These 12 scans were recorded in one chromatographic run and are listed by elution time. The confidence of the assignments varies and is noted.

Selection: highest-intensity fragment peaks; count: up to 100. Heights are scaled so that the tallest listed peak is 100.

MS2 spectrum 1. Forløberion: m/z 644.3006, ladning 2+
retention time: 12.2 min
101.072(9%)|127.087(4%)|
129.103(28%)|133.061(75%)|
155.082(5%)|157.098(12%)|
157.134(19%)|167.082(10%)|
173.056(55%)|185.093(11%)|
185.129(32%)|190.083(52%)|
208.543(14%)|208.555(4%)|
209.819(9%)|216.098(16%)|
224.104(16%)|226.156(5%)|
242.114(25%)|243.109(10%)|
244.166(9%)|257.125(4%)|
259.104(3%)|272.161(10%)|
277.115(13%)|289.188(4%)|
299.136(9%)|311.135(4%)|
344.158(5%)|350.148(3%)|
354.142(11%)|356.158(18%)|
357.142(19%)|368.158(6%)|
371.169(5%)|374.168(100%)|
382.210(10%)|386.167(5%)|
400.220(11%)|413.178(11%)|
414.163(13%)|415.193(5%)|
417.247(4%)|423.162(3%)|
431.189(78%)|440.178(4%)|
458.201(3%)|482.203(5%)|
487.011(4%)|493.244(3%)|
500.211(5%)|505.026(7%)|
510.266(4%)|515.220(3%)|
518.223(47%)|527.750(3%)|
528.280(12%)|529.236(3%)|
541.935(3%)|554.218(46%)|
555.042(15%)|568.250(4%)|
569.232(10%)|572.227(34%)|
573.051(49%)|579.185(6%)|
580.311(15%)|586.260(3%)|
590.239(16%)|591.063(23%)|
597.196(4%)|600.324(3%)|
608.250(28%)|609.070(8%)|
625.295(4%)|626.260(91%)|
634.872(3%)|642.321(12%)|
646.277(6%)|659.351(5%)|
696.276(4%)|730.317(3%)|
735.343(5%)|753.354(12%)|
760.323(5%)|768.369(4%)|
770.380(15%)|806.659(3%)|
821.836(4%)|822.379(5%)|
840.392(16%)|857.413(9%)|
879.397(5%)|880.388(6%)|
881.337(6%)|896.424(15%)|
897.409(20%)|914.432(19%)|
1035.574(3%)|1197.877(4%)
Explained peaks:
| m/z | ion |
|---|---|
| 101.07 | imm Q |
| 127.09 | int GP-28 |
| 133.06 | y1 |
| 155.08 | int GP |
| 157.10 | int PS-28 |
| 157.13 | a2 |
| 167.08 | int PS-18 |
| 173.06 | y2-17 |
| 185.09 | int PS |
| 185.13 | b2 |
| 190.08 | y2 |
| 216.10 | int SQ |
| 224.10 | int SGP-18 |
| 242.11 | int SGP |
| 243.11 | int QN |
| 244.17 | a3 |
| 257.13 | int QQ |
| 259.10 | y3-18 |
| 272.16 | b3 |
| 277.12 | y3 |
| 299.14 | int GPSG |
| 344.16 | int SQQ |
| 356.16 | y4-18 |
| 357.14 | y4-17 |
| 371.17 | int QQN |
| 374.17 | y4 |
| 382.21 | b4-18 |
| 400.22 | b4 |
| 413.18 | y5-18 |
| 414.16 | y5-17 |
| 415.19 | int ASQQ |
| 431.19 | y5 |
| 458.20 | int SQQN |
| 500.21 | y6-18 |
| 510.27 | b5-18 |
| 518.22 | y6 |
| 528.28 | b5 |
| 625.30 | b6-17 |
| 642.32 | b6 |
| 646.28 | y7 |
| 753.35 | b7-17 |
| 760.32 | y8 |
| 770.38 | b7 |
| 840.39 | b8-17 |
| 857.41 | b8 |
| 896.42 | b9-18 |
| 897.41 | b9-17 |
| 914.43 | b9 |
Interpretation: LASQQNQSGPSGN
Confidence: 99%
Close rivals: none close
Bond coverage: 11 of 12
Taxon: Homo sapiens
Precursor neutral mass: 1286.587 Da

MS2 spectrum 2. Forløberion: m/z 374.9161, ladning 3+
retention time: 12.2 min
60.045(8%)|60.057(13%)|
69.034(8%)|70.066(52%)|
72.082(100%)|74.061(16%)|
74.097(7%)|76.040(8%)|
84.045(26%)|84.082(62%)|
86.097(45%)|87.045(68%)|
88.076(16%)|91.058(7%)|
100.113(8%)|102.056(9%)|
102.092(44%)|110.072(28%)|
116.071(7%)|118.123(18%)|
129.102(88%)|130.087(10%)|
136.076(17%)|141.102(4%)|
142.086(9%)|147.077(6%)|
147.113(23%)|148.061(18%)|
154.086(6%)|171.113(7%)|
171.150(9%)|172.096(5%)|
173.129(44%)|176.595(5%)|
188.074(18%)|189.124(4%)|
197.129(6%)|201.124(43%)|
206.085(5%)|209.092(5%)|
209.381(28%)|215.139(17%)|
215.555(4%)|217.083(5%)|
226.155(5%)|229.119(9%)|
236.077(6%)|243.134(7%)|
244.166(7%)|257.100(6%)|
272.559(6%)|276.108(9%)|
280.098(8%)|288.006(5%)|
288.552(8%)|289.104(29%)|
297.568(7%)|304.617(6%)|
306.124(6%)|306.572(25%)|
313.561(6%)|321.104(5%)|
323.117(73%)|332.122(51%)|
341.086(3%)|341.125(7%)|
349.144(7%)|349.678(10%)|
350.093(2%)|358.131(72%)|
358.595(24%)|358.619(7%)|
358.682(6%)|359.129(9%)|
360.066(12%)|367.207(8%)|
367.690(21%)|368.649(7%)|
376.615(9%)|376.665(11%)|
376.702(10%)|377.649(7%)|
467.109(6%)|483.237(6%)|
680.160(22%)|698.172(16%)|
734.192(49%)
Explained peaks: no assignments
Interpretation: no reliable match
Precursor neutral mass: 1121.726 Da

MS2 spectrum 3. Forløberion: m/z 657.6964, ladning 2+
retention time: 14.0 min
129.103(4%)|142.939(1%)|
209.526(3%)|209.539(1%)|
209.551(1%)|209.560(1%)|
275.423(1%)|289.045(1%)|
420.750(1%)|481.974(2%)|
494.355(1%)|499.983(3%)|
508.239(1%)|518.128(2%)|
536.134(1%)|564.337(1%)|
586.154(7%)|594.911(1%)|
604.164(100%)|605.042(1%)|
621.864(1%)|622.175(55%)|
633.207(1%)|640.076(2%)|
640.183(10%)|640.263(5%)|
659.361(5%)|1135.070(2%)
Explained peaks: no assignments
Interpretation: no reliable match
Precursor neutral mass: 1313.378 Da

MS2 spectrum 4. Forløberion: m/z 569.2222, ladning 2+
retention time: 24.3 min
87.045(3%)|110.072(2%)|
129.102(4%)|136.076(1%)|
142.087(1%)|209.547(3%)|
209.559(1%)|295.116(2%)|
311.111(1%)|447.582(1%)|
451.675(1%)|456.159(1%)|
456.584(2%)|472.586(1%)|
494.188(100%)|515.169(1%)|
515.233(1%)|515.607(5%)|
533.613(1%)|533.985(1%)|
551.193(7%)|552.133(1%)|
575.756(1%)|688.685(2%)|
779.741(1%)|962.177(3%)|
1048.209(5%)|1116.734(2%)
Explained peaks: no assignments
Interpretation: unidentified
Precursor neutral mass: 1136.430 Da

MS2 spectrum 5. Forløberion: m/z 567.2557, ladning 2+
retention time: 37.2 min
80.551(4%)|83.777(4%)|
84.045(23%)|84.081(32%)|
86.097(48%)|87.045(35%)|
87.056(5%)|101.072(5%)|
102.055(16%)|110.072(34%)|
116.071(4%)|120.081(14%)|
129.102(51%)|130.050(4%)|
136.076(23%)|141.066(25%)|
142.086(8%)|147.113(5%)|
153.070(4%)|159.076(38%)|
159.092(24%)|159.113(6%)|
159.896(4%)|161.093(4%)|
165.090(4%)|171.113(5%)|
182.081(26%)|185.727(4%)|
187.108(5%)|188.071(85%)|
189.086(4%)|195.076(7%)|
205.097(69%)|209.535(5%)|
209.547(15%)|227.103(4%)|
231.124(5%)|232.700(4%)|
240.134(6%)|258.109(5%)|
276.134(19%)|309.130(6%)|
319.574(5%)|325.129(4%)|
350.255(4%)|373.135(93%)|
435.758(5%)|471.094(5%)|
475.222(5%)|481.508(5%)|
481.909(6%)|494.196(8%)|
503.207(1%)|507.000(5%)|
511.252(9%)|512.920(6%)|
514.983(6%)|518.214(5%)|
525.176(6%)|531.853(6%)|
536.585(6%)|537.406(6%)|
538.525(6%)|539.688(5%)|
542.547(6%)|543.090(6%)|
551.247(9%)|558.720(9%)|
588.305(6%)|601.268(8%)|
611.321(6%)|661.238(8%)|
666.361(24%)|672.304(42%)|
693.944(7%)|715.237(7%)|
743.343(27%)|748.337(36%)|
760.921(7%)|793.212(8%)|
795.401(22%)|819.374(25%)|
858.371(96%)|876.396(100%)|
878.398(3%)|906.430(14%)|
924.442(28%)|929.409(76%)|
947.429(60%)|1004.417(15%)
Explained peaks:
| m/z | ion |
|---|---|
| 84.05 | imm E-18 |
| 102.06 | imm E |
| 159.08 | a2 |
| 159.09 | imm W |
| 205.10 | y1 |
| 258.11 | b3 |
| 276.13 | y2 |
| 743.34 | b9 |
| 748.34 | y7 |
| 819.37 | y8 |
| 858.37 | b10 |
| 876.40 | y9 |
| 929.41 | b11 |
| 947.43 | y10 |
Interpretation: GEAGAGRGSDAW
Confidence: 90%
Close rivals: none close
Bond coverage: 7 of 11
Taxon: Homo sapiens
Precursor neutral mass: 1132.497 Da

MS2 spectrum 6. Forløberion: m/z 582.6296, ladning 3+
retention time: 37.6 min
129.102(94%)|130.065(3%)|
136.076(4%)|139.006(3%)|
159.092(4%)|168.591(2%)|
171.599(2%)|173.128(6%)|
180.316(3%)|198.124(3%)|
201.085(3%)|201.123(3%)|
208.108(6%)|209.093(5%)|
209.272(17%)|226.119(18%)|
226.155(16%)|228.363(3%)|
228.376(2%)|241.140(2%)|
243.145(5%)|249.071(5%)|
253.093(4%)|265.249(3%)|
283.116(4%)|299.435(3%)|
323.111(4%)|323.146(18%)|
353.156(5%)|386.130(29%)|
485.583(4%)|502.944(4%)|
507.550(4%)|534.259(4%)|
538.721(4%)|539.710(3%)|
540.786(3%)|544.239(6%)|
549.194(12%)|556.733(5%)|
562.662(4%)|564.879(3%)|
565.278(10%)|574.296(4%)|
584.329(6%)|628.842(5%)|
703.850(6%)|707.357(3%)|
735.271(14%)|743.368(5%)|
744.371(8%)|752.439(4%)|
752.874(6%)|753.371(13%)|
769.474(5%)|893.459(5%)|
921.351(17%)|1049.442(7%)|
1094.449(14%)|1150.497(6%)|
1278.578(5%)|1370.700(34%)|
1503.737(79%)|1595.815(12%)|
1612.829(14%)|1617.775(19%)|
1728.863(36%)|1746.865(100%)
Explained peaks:
| m/z | ion |
|---|---|
| 136.08 | imm Y |
| 159.09 | imm W |
| 226.12 | b2-17 |
| 243.15 | b2 |
| 249.07 | y2 |
| 386.13 | y3 |
| 549.19 | y4 |
| 703.85 | y10^2+ |
| 735.27 | y5 |
| 743.37 | y11-18^2+ |
| 769.47 | int PKKTKW |
| 921.35 | y6 |
| 1049.44 | y7 |
| 1150.50 | y8 |
| 1278.58 | y9 |
| 1503.74 | y11 |
| 1595.82 | b12-17 |
| 1612.83 | b12 |
| 1617.78 | y12 |
Interpretation: KNPKKTKWWYHDD
Confidence: 99%
Close rivals: none close
Bond coverage: 12 of 12
Taxon: Homo sapiens
Precursor neutral mass: 1744.867 Da

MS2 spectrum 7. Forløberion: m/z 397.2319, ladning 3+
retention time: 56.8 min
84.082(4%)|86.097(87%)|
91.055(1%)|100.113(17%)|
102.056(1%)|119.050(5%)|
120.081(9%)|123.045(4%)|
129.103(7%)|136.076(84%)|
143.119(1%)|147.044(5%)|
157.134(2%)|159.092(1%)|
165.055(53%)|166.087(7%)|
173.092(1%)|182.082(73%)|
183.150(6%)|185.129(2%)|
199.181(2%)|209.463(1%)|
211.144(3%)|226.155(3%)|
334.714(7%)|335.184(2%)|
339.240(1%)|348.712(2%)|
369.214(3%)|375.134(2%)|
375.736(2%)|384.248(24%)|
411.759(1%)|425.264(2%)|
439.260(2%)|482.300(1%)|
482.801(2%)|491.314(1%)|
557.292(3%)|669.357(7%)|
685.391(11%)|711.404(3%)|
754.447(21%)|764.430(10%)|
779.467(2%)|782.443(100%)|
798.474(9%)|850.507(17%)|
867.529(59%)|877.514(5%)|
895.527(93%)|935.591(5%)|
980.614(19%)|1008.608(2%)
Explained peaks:
| m/z | ion |
|---|---|
| 84.08 | imm K-17 |
| 86.10 | imm L/I |
| 102.06 | imm E |
| 136.08 | imm Y |
| 157.13 | int AL-28 |
| 182.08 | y1 |
| 183.15 | a2 |
| 185.13 | int AL |
| 211.14 | b2 |
| 226.16 | int PK |
| 339.24 | b3 |
| 439.26 | b8-18^2+ |
| 669.36 | int PKKEDA |
| 711.40 | b6 |
| 754.45 | a7 |
| 764.43 | b7-18 |
| 782.44 | b7 |
| 867.53 | a8 |
| 877.51 | b8-18 |
| 895.53 | b8 |
| 980.61 | a9 |
| 1008.61 | b9 |
Interpretation: LPKKEDALLY
Confidence: 95%
Close rivals: none close
Bond coverage: 6 of 9
Taxon: Homo sapiens
Precursor neutral mass: 1188.674 Da

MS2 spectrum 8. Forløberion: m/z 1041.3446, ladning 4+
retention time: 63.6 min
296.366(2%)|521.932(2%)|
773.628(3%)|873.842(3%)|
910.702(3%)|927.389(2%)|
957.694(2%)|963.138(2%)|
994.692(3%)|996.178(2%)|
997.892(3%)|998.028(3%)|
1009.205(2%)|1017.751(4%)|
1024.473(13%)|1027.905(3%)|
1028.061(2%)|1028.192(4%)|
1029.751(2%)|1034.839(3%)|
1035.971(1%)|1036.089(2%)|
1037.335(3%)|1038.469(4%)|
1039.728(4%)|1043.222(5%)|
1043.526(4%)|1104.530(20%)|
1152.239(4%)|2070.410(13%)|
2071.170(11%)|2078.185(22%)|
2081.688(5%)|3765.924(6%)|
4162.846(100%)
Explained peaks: no assignments
Interpretation: unassigned
Precursor neutral mass: 4161.349 Da

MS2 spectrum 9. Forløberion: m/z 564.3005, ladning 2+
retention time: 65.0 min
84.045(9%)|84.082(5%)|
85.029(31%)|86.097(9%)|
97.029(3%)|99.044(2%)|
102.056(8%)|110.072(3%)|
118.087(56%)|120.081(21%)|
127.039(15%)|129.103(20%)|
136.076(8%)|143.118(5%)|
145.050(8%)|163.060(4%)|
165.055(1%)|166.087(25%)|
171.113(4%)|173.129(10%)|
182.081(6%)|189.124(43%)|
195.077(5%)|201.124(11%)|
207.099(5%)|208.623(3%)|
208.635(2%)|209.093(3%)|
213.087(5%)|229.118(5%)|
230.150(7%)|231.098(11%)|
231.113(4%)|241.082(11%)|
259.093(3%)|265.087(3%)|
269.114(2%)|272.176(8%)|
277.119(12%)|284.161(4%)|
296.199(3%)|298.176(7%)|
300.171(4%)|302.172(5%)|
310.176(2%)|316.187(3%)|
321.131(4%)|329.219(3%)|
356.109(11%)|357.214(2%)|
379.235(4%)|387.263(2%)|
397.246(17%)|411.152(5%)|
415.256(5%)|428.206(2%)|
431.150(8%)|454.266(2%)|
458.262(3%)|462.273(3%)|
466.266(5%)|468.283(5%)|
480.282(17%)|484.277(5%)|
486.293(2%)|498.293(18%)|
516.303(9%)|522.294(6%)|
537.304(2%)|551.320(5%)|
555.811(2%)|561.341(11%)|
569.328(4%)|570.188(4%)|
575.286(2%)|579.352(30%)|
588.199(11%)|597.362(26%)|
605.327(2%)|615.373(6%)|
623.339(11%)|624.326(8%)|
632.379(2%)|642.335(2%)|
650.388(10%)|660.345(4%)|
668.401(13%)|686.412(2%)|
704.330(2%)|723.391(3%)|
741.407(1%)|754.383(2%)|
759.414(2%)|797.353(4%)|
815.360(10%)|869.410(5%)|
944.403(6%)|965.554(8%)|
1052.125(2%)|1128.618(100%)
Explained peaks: no assignments
Interpretation: no confident match
Precursor neutral mass: 1126.586 Da

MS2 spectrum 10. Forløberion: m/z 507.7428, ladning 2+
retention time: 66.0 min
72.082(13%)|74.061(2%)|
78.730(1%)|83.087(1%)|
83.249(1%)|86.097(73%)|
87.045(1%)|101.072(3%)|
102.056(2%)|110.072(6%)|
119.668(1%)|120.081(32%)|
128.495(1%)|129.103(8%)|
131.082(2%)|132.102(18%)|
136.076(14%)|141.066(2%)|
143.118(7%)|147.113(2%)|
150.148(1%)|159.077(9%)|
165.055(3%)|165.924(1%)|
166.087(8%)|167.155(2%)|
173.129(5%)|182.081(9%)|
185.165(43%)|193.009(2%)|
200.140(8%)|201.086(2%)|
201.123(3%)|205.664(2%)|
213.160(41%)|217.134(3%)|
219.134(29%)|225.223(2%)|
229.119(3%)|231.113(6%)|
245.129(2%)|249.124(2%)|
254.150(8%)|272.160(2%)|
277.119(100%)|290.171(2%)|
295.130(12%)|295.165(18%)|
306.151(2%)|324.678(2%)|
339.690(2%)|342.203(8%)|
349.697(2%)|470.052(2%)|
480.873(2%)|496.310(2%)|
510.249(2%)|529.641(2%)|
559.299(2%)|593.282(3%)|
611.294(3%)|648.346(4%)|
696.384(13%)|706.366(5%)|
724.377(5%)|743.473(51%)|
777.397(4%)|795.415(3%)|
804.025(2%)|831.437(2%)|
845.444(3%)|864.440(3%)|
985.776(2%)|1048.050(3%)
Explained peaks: no assignments
Interpretation: unidentified
Precursor neutral mass: 1013.471 Da

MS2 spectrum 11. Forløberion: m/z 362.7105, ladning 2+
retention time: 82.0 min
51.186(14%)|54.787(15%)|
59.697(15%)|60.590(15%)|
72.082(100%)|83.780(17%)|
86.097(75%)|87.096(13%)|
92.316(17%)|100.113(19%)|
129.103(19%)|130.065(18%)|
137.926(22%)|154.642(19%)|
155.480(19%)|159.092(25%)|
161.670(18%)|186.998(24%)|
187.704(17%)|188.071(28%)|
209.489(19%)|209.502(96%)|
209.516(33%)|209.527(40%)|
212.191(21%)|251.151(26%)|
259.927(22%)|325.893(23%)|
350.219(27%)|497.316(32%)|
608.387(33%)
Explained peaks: no assignments
Interpretation: no peptide assigned
Precursor neutral mass: 723.406 Da

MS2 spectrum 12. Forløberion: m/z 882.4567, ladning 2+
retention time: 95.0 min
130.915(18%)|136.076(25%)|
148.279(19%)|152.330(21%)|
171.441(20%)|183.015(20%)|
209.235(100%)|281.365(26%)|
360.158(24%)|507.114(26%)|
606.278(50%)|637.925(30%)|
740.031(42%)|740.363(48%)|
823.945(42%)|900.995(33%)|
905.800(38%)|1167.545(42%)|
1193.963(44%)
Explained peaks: no assignments
Interpretation: unknown
Precursor neutral mass: 1762.899 Da

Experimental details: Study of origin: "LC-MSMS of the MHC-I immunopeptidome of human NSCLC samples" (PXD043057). Derived from Homo sapiens. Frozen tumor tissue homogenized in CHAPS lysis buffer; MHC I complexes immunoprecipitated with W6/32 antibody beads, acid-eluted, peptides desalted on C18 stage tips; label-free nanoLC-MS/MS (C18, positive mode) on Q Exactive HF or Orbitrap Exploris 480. The peptides were analyzed without enzymatic digestion.